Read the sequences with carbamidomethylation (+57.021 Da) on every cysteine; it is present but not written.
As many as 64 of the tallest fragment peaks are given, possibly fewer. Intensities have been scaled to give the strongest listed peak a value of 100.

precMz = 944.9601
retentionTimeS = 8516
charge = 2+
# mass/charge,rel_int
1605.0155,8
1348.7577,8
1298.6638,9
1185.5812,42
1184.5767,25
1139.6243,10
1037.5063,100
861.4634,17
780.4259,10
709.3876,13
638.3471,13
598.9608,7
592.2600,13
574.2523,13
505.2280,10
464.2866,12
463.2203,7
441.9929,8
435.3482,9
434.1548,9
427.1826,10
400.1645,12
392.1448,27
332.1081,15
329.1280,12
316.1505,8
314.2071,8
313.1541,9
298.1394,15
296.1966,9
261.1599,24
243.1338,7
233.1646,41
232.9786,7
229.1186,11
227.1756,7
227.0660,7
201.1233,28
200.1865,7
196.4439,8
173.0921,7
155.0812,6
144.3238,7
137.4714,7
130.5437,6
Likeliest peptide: LFEDSLFPCAASSLGFK, 99%
Elemental formula: C87H129N19O26S; Precursor error: -1.1 ppm; Matched intensity: 61%
Fragment ions:
m/z 464.29: y4
m/z 638.35: y6
m/z 709.39: y7
m/z 780.43: y8
m/z 1037.51: y10
m/z 1184.58: y11
m/z 261.16: b2
m/z 505.23: b4
m/z 592.26: b5
m/z 574.25: b5-18
m/z 233.16: a2
m/z 201.12: internal SL
m/z 298.14: internal DSL-18
m/z 316.15: internal DSL
m/z 329.13: internal PCA
m/z 332.11: internal EDS
m/z 392.14: internal FED
m/z 400.16: internal PCAA
m/z 463.22: internal DSLF

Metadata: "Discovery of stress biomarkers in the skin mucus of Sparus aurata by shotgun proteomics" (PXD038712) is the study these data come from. The sample originates from Sparus aurata. Recorded for this sample: material: skin mucus; treatment: hypoxia. Protease used: trypsin. Acquisition was done on Q Exactive.